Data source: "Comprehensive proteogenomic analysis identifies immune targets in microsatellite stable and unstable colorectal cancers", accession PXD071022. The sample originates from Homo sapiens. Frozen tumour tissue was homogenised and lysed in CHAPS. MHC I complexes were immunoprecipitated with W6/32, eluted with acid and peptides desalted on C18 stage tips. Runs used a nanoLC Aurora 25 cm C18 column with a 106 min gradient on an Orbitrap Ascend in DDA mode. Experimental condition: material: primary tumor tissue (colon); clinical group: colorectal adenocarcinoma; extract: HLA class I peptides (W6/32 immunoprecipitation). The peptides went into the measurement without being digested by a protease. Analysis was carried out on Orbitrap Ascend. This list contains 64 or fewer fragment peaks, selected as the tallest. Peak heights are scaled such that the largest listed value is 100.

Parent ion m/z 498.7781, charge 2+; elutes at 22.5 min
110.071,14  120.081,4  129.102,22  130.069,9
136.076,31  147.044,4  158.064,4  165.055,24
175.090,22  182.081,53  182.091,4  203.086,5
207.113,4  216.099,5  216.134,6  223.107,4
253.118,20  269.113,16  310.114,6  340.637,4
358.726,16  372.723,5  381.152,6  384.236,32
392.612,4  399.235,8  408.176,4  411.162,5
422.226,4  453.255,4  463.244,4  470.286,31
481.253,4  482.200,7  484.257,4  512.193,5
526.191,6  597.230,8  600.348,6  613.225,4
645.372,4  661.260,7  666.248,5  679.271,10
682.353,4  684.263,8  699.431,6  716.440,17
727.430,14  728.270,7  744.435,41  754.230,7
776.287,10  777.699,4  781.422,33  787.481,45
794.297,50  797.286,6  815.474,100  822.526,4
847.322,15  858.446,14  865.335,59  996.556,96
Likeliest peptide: SKVRSSVAY, probability 0.99
Modifications: none
Calculated monoisotopic mass: 995.5400 Da
Cleavages seen: 5 of 8
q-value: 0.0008
Protein: Importin-9 (IPO9, Q96P70)
Protein's organism: Homo sapiens
Order taken from the database: S1-K2, R4-S6
Explained peaks:
182.08: y1 +Y
253.12: y2 +A
682.35: y6
781.42: y7 +V
216.13: b2 +SK
645.37: b6
744.44: b7 +V
372.72: b7^2
815.47: b8 +A
399.24: b8-18^2
716.44: a7
787.48: a8
136.08: immonium Y
Probable co-eluting peptide: MADGHTDSY (2+, m/z 498.69): b2 203.09, y2 269.11, b5 512.19, y6 679.27, b7 728.27, y7 794.30, y8 865.34